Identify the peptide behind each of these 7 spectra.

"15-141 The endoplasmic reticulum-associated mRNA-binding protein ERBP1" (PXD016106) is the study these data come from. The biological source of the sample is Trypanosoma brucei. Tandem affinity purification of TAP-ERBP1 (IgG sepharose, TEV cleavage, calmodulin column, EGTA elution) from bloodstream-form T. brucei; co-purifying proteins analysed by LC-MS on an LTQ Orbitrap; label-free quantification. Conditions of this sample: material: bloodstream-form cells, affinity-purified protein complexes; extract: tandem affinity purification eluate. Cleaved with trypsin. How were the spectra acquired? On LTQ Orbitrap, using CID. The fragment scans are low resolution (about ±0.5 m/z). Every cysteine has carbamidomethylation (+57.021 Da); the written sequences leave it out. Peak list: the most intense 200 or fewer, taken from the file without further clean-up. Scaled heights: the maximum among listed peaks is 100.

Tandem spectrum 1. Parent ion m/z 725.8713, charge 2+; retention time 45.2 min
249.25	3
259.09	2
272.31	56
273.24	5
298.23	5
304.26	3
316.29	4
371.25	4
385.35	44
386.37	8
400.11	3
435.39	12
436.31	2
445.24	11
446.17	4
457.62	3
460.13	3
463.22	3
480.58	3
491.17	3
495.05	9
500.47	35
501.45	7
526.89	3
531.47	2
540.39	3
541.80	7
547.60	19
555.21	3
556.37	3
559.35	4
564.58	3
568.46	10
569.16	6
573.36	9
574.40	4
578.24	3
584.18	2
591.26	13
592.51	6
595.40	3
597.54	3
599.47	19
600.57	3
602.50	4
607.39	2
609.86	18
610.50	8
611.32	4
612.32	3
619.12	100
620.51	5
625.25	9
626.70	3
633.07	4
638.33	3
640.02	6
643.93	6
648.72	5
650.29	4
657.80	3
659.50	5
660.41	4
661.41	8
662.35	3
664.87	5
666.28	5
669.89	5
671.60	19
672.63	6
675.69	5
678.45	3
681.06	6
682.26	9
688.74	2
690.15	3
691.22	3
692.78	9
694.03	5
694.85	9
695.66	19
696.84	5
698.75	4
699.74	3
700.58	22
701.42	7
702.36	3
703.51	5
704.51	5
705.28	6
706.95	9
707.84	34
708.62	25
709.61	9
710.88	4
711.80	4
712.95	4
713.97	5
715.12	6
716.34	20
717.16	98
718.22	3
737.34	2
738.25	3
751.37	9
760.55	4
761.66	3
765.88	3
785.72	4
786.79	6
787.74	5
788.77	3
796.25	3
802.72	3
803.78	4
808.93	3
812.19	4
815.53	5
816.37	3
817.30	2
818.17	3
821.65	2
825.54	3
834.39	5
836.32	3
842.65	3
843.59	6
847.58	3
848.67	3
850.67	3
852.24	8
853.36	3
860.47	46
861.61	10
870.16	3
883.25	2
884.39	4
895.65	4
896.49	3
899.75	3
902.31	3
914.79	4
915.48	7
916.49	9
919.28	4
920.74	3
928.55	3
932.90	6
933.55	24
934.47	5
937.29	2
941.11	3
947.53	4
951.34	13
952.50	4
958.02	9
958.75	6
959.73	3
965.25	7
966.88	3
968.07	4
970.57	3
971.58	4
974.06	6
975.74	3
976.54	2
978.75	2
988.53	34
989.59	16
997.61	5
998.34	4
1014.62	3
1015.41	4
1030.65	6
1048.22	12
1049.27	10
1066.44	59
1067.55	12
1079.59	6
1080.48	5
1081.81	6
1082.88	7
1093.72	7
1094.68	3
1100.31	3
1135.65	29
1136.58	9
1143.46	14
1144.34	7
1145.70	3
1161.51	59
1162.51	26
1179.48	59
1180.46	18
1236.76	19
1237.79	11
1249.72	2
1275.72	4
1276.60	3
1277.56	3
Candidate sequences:
  TLTFQCTVDLPR [almost certain]
Chemical formula: C63H103N17O20S; Precursor error: -0.4 ppm; Share of listed intensity explained: 52%
What each peak is:
ion	m/z
y2	272.31
b3-H2O	298.23
b3	316.29
y3	385.35
y3 M+1	386.37
a4	435.39
b4-H2O	445.24
b4-H2O M+1	446.17
y8^2+	495.05
y4	500.47
y4 M+1	501.45
y9^2+	568.46
b5-H2O	573.36
b5	591.26
y5	599.47
y5 M+1	600.57
y10^2+	619.12
y6	700.58
y6 M+1	701.42
precursor-H2O^2+	717.16
b6	751.37
y7	860.47
y7 M+1	861.61
b8-H2O	933.55
y8	988.53
y8 M+1	989.59
b9	1066.44
b9 M+1	1067.55
y9	1135.65
y9 M+1	1136.58
b10-H2O	1161.51
b10-H2O M+1	1162.51
b10	1179.48
b10 M+1	1180.46
y10	1236.76
y10 M+1	1237.79

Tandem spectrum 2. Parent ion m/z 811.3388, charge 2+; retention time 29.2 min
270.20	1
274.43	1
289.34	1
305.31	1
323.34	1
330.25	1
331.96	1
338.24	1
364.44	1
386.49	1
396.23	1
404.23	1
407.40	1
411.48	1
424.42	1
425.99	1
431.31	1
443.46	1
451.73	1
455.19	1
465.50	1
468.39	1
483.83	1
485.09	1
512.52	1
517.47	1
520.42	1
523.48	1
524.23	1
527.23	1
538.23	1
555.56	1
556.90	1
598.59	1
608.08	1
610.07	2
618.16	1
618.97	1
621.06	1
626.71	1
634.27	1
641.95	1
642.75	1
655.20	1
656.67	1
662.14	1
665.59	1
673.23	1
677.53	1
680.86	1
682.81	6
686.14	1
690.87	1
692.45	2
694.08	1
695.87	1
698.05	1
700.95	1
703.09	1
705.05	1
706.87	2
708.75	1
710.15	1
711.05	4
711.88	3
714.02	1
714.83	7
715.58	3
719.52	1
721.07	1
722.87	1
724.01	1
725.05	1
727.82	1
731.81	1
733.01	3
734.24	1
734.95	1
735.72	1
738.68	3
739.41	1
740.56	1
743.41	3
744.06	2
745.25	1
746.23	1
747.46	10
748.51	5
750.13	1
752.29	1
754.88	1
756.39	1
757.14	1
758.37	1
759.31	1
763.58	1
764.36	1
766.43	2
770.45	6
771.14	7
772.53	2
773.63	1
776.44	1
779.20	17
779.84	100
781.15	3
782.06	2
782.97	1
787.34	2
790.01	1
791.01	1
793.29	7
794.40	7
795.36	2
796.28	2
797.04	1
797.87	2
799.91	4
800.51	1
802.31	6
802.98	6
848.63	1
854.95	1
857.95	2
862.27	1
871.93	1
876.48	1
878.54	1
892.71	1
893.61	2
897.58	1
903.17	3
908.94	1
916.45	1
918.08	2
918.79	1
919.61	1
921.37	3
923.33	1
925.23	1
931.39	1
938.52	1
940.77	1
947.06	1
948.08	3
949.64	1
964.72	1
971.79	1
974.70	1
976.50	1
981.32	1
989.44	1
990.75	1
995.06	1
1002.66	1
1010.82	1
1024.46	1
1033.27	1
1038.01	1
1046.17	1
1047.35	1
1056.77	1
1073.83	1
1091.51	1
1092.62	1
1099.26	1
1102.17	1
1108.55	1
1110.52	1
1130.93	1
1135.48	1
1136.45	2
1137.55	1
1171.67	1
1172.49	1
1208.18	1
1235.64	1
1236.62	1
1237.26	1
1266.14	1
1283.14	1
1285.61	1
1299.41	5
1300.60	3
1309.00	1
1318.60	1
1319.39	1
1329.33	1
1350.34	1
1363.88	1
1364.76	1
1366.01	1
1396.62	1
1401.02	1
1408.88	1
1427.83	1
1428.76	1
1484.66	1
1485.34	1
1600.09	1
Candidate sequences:
  HGKYM(+15.99)ACCLM(+15.99)YR [highly likely]
Chemical formula: C67H104N20O19S4; Precursor error: -2.4 ppm; Share of listed intensity explained: 5%
What each peak is:
ion	m/z
precursor-H2O^2+	802.31
y8	1136.45
y9	1299.41
y9 M+1	1300.60

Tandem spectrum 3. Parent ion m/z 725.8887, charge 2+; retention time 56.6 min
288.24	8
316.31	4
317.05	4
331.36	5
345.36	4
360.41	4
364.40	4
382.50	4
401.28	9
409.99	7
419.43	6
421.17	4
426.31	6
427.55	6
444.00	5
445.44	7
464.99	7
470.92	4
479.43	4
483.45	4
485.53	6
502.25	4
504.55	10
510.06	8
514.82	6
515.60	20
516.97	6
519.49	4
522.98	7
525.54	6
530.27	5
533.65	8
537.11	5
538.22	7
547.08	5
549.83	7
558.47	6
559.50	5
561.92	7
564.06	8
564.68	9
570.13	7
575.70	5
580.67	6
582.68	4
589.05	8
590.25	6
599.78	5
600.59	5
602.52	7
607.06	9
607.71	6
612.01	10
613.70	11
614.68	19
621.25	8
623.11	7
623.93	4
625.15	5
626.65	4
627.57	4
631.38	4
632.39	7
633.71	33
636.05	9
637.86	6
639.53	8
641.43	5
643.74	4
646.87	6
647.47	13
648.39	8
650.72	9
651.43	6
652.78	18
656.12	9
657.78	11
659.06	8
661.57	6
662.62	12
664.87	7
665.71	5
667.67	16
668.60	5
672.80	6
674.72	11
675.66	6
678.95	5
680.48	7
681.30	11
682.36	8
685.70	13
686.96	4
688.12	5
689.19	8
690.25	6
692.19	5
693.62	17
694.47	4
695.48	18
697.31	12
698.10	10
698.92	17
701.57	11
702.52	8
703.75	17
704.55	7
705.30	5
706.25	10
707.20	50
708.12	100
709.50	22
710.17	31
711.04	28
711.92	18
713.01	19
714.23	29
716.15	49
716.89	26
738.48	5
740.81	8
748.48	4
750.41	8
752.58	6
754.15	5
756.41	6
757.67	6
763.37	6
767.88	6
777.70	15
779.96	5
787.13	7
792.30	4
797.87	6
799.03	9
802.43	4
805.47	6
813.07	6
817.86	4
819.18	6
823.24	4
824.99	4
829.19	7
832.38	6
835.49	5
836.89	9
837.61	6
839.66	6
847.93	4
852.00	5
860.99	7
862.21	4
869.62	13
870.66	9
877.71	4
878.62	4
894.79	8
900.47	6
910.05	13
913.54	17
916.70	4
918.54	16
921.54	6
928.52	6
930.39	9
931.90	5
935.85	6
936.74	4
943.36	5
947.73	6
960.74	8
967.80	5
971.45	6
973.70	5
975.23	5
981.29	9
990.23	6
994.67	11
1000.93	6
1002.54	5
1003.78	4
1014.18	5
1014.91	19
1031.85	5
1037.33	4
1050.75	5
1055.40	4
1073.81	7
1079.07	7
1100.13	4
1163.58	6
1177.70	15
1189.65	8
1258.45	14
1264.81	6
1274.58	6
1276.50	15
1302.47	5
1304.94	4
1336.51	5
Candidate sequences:
  WSYTDLAVNLLR [highly likely]
Chemical formula: C67H103N17O19; Precursor error: +0.8 ppm; Share of listed intensity explained: 8%
What each peak is:
ion	m/z
y2	288.24
y3	401.28
y4	515.60
b4	538.22
y5	614.68
precursor-H2O^2+	716.89
y8	913.54
b8-H2O	918.54
b10	1163.58
y10	1177.70
y11	1264.81

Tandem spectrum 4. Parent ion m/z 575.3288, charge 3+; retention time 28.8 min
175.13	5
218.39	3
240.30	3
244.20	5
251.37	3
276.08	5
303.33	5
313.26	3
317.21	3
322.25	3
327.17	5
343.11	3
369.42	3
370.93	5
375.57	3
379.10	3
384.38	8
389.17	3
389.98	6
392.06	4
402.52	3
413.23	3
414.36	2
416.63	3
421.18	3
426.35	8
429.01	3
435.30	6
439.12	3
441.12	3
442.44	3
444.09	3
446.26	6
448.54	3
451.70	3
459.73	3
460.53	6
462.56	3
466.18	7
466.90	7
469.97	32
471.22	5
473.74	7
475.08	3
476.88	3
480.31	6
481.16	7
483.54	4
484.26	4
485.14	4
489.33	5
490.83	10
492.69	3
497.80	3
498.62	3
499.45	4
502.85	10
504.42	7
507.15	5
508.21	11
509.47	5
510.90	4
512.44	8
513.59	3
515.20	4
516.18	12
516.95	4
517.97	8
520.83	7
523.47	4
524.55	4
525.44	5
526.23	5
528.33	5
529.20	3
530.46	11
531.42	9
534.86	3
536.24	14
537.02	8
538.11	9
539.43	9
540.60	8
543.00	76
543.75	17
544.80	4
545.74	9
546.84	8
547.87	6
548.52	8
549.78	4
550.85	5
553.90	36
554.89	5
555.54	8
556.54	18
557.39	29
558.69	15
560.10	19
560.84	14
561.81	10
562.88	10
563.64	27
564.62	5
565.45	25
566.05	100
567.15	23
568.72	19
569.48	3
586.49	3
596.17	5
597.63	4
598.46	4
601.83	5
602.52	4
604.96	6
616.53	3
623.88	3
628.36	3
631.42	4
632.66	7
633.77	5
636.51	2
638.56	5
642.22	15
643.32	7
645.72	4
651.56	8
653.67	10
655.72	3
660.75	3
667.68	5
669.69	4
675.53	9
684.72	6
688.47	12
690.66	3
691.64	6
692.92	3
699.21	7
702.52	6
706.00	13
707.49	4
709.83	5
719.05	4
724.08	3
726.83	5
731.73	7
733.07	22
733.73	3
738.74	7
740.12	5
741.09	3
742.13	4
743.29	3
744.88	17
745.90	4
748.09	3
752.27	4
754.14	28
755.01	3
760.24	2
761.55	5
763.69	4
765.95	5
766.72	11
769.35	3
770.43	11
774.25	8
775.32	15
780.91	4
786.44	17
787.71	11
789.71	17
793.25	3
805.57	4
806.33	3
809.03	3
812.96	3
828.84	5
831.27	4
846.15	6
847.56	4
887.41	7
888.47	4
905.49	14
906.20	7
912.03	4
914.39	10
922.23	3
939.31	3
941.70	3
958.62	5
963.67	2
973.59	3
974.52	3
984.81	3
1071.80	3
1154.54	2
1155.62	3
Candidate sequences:
  LAEKKTDTALHNAIAK [almost certain]
Chemical formula: C75H130N22O24; Precursor error: +1.0 ppm; Share of listed intensity explained: 13%
What each peak is:
ion	m/z
y9^2+	469.97
y5	516.18
b10^2+	536.24
y12^2+	642.22
b13-H2O^2+	688.47
y13^2+	706.00
b14-H2O^2+	744.88
b14^2+	754.14
y14^2+	770.43
b7	786.44
b15^2+	789.71

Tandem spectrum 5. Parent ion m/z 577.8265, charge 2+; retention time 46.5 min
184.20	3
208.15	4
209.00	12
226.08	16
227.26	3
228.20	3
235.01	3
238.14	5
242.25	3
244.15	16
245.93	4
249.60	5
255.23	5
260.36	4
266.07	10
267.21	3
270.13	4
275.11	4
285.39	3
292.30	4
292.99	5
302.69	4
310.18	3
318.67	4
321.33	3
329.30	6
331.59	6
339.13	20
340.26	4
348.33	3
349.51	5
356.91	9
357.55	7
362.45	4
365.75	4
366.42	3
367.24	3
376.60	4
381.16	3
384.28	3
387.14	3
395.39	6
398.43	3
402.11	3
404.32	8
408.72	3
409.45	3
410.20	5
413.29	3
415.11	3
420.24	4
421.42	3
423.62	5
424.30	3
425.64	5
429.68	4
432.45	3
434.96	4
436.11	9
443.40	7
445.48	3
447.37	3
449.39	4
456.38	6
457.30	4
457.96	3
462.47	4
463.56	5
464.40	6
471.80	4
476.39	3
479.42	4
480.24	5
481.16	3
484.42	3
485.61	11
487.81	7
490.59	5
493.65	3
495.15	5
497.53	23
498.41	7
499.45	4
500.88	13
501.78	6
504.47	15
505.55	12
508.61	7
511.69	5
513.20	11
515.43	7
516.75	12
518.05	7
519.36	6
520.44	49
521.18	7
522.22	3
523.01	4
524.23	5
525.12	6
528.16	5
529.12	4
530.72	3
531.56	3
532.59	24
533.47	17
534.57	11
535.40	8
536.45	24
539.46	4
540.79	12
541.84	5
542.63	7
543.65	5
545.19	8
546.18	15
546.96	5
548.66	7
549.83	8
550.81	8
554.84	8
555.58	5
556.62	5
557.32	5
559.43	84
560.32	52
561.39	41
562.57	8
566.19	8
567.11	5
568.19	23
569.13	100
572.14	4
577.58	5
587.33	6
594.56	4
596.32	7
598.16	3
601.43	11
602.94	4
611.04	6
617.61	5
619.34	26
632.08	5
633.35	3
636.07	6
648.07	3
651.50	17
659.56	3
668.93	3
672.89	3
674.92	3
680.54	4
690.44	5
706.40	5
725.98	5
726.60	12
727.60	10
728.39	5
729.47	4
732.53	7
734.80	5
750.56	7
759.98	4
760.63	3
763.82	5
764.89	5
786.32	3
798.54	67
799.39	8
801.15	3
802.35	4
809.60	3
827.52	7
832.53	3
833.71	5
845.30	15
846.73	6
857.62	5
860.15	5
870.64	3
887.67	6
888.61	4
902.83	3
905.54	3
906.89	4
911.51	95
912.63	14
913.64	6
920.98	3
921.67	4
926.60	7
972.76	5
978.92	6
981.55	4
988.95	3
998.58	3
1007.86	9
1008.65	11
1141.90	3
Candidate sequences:
  DKLFDIIYK [almost certain]
Chemical formula: C56H87N11O15; Precursor error: +0.1 ppm; Share of listed intensity explained: 30%
What each peak is:
ion	m/z
b2-H2O	226.08
b2	244.15
a3	329.30
b3-H2O	339.13
b4	504.47
y8^2+	520.44
y4	536.45
precursor-H2O^2+	569.13
b5-H2O	601.43
b5	619.34
y5	651.50
b6	732.53
y6	798.54
y6 M+1	799.39
y7	911.51
y7 M+1	912.63
b8	1008.65

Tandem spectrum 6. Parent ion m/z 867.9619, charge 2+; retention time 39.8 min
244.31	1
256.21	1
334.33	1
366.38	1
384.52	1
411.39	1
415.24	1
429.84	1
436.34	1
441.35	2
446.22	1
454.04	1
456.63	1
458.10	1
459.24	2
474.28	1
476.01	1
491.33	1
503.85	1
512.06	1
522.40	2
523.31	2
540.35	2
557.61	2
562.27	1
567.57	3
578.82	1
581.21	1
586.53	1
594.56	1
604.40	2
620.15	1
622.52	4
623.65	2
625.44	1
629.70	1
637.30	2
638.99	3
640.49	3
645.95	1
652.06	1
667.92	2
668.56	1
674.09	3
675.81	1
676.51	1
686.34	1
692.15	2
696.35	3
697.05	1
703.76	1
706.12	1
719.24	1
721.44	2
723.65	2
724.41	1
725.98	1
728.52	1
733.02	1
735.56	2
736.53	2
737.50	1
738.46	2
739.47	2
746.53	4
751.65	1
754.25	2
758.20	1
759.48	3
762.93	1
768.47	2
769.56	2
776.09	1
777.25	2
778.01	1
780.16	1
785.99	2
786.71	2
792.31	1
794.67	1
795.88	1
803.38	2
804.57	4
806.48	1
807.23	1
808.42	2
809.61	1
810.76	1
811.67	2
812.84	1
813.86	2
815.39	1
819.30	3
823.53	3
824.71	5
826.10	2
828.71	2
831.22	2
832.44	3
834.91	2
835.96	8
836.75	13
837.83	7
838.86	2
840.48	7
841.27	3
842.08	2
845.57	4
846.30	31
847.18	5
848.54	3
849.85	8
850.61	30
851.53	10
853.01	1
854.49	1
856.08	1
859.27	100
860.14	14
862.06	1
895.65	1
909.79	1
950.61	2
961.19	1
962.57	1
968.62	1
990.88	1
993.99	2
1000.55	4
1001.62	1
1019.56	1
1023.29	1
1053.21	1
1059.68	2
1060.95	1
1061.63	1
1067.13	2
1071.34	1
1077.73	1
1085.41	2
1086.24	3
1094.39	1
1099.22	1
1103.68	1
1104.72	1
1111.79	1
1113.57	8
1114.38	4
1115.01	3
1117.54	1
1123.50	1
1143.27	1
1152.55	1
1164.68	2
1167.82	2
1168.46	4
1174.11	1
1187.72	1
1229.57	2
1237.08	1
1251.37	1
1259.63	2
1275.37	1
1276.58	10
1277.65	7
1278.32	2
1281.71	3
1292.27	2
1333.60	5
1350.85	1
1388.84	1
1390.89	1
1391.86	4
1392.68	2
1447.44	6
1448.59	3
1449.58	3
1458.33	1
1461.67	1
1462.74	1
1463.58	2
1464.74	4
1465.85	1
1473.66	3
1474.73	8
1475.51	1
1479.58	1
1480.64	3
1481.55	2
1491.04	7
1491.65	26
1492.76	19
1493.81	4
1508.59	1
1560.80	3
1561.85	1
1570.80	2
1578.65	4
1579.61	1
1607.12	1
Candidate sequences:
  RVPTITTACLYGGTPK [almost certain]
Chemical formula: C76H127N21O23S; Precursor error: -2.4 ppm; Share of listed intensity explained: 34%
What each peak is:
ion	m/z
y5	459.24
b8-NH3	823.53
b8	840.48
precursor-H2O^2+	859.27
b9	1000.55
b9 M+1	1001.62
b10	1113.57
b10 M+1	1114.38
y11	1168.46
b11	1276.58
b11 M+1	1277.65
y12	1281.71
b12	1333.60
b14-H2O	1473.66
b14-NH3	1474.73
b14	1491.65
b14 M+1	1492.76
y15	1578.65
y15 M+1	1579.61

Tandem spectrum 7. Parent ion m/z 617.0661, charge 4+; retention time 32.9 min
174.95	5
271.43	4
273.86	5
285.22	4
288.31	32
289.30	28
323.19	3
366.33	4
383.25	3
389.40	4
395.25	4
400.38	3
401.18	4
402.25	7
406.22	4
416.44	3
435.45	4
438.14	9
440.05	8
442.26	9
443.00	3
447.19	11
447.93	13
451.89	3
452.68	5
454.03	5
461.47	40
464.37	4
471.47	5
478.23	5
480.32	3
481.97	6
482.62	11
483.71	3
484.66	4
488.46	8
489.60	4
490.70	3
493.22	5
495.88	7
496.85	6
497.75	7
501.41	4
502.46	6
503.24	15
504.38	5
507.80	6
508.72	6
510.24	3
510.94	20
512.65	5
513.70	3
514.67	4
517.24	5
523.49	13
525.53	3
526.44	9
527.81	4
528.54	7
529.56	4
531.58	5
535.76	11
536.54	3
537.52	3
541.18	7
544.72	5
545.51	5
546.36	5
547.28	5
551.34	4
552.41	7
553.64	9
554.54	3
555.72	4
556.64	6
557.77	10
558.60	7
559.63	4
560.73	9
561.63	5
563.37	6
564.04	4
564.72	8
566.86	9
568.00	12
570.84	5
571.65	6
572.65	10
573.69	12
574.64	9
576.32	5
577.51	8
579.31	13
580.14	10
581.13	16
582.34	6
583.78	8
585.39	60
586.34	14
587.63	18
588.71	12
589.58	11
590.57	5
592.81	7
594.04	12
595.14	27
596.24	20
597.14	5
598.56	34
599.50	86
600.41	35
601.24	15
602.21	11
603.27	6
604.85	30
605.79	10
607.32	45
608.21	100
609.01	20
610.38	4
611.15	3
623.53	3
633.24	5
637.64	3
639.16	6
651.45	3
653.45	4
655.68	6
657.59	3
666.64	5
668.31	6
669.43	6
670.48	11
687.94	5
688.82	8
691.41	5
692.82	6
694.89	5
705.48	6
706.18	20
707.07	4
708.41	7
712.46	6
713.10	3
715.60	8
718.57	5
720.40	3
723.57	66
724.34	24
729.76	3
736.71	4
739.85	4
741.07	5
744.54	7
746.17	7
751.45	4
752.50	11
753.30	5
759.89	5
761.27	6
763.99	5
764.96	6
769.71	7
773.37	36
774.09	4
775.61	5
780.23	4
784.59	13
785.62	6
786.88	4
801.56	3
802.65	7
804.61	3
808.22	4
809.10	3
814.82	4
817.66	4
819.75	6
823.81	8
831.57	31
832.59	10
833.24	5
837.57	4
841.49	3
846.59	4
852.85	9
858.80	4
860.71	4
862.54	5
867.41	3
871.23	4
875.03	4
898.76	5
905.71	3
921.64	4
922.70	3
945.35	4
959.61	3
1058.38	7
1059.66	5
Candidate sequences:
  ARIEEAGGHVAENRVNGQLAMSR [almost certain]
Chemical formula: C100H169N37O34S; Precursor error: -0.0 ppm; Share of listed intensity explained: 17%
What each peak is:
ion	m/z
a4	442.26
y4-NH3	447.19
b9^2+	461.47
b10^2+	510.94
y5	577.51
y17^3+ or b5	599.50
b6	670.48
y13^2+	723.57
y14^2+	773.37
b8	784.59
b8 M+1	785.62
b16^2+	852.85